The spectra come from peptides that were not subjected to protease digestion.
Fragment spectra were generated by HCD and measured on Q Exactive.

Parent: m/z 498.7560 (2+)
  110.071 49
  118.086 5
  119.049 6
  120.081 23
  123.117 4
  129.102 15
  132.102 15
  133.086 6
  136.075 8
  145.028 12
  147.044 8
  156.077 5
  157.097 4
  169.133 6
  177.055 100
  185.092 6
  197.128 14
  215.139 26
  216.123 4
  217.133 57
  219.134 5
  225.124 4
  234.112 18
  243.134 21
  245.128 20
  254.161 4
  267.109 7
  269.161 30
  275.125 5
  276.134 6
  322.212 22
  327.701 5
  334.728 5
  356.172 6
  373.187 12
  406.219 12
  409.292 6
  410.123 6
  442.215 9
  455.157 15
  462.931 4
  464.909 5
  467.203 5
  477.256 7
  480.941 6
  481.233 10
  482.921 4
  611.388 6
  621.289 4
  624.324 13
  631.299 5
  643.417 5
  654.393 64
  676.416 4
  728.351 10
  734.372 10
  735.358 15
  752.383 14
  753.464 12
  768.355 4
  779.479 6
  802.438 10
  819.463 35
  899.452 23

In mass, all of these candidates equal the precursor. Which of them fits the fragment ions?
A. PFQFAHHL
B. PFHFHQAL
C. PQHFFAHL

Final answer: A, PFQFAHHL.

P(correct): 99%
Fragment annotation:
217.133: a2
110.071: Imm-H
269.161: y2
120.081: Imm-F
899.452: y7
245.128: b2
735.358: y6-17
132.102: y1
752.383: y6
624.324: y5
406.219: y3
373.187: b3
728.351: b6
477.256: y4
356.172: FAH internal